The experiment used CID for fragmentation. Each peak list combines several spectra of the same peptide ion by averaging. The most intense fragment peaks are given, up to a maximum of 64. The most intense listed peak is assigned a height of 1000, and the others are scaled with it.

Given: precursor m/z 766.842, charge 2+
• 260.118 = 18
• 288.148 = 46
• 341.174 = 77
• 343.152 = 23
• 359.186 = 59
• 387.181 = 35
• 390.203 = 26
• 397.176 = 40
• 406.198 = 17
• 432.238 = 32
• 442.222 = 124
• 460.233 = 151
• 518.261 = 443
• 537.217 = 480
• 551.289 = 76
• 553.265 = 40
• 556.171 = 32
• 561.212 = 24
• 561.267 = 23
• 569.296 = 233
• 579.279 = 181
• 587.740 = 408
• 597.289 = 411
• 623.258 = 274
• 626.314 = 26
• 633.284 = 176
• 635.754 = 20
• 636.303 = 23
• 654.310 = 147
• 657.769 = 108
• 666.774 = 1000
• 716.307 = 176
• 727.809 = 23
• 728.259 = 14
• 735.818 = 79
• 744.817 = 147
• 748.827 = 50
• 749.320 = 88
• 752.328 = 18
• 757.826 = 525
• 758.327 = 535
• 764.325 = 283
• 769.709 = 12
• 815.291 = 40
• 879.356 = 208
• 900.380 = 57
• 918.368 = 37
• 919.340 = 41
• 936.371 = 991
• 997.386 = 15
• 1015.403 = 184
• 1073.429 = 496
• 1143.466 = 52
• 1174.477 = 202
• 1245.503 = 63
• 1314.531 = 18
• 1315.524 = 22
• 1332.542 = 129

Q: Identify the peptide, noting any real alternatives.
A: TVSATHGDMDQNTR 99%

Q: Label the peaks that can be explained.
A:
internal SAT 260.12
b3 288.15
b4-H2O 341.17
b4 359.19
y3 390.20
internal SATH 397.18
a5 432.24
b5-H2O 442.22
b5 460.23
y4 518.26
y9(2+) 537.22
a6 569.30
b6-H2O 579.28
y10(2+) 587.74
b6 597.29
y11(2+) 623.26
a7 626.31
y5 633.28
b7-H2O 636.30
b7 654.31
y12-H2O(2+) 657.77
y12(2+) 666.77
y13(2+) 716.31
precursor-H2O(2+) 757.83
precursor-H2O(2+) M+1 758.33
y6 764.33
y7 879.36
b9 900.38
y8-H2O 918.37
y8-NH3 919.34
y8 936.37
b10-H2O 997.39
b10 1015.40
y9 1073.43
b11 1143.47
y10 1174.48
y11 1245.50
y12-H2O 1314.53
y12-NH3 1315.52
y12 1332.54

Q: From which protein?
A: Eukaryotic initiation factor 4A (Q41741), residues 302 to 315.

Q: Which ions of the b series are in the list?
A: b3, b4, b5, b6, b7, b9, b10 and b11.

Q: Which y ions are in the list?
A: y3, y4, y5, y6, y7, y8, y9, y10, y11, y12 and y13.

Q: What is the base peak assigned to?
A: Ion y12(2+) is the peak at m/z 666.774: the last 12 residues (SATHGDMDQNTR), charge 2+.